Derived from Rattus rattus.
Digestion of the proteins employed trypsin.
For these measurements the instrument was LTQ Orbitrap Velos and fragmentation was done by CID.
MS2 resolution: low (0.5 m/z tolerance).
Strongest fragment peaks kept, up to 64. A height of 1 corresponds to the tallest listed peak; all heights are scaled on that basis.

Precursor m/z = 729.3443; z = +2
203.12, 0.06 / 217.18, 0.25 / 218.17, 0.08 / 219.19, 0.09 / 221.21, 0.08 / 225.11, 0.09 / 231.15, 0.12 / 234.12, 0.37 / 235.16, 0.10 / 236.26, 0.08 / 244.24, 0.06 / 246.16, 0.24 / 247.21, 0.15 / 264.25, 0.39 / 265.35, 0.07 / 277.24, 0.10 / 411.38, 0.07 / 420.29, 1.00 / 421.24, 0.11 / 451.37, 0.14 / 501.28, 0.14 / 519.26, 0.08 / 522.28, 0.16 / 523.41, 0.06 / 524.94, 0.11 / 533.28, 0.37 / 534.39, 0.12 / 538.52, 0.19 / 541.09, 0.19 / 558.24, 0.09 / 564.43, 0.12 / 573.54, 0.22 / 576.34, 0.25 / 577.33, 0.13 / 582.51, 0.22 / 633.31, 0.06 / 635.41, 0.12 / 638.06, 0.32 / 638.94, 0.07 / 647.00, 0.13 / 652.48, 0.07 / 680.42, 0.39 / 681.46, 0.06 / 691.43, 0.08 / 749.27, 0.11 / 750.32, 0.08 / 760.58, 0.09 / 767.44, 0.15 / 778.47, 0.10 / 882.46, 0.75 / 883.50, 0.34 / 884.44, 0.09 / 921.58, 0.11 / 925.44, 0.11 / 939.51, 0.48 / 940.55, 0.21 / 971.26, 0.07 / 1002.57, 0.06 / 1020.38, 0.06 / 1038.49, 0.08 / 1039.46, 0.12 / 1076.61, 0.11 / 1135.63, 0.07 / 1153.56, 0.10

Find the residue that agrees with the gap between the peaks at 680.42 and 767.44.
Measured gap 87.02 versus residue mass 87.03: a match to serine (S).

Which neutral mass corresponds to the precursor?
It is 1456.674 Da, since (m/z − 1.00728) × 2 gives that value.

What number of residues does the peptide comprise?
Length: 10 residues.

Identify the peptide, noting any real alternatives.
(itraq8)-DLFSDGHSEF, 99%

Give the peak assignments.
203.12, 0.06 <n/a> / 217.18, 0.25 <n/a> / 218.17, 0.08 <n/a> / 219.19, 0.09 <n/a> / 221.21, 0.08 <n/a> / 225.11, 0.09 <n/a> / 231.15, 0.12 <n/a> / 234.12, 0.37 <n/a> / 235.16, 0.10 <n/a> / 236.26, 0.08 <n/a> / 244.24, 0.06 <n/a> / 246.16, 0.24 <n/a> / 247.21, 0.15 <n/a> / 264.25, 0.39 <n/a> / 265.35, 0.07 <n/a> / 277.24, 0.10 <y2-H2O> / 411.38, 0.07 <n/a> / 420.29, 1.00 <b1> / 421.24, 0.11 <b1 isotope> / 451.37, 0.14 <n/a> / 501.28, 0.14 <y4-H2O> / 519.26, 0.08 <y4> / 522.28, 0.16 <n/a> / 523.41, 0.06 <n/a> / 524.94, 0.11 <n/a> / 533.28, 0.37 <b2> / 534.39, 0.12 <b2 isotope> / 538.52, 0.19 <n/a> / 541.09, 0.19 <n/a> / 558.24, 0.09 <y5-H2O> / 564.43, 0.12 <n/a> / 573.54, 0.22 <n/a> / 576.34, 0.25 <y5> / 577.33, 0.13 <n/a> / 582.51, 0.22 <b8²⁺> / 633.31, 0.06 <n/a> / 635.41, 0.12 <n/a> / 638.06, 0.32 <n/a> / 638.94, 0.07 <n/a> / 647.00, 0.13 <b9²⁺> / 652.48, 0.07 <a3> / 680.42, 0.39 <b3> / 681.46, 0.06 <b3 isotope> / 691.43, 0.08 <y6> / 749.27, 0.11 <n/a> / 750.32, 0.08 <n/a> / 760.58, 0.09 <n/a> / 767.44, 0.15 <b4> / 778.47, 0.10 <n/a> / 882.46, 0.75 <b5> / 883.50, 0.34 <b5 isotope> / 884.44, 0.09 <n/a> / 921.58, 0.11 <b6-H2O> / 925.44, 0.11 <y8> / 939.51, 0.48 <b6> / 940.55, 0.21 <b6 isotope> / 971.26, 0.07 <n/a> / 1002.57, 0.06 <n/a> / 1020.38, 0.06 <y9-H2O> / 1038.49, 0.08 <y9> / 1039.46, 0.12 <n/a> / 1076.61, 0.11 <b7> / 1135.63, 0.07 <a8> / 1153.56, 0.10 <n/a>

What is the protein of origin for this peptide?
Protein disulfide-isomerase A3 (Pdia3, P11598, Rattus norvegicus), residues 162 to 171.

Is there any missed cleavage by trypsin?
No missed cleavages.

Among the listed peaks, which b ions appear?
b1, b2, b3, b4, b5, b6, b7, b8 and b9.

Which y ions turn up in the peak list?
y4, y5, y6, y8 and y9.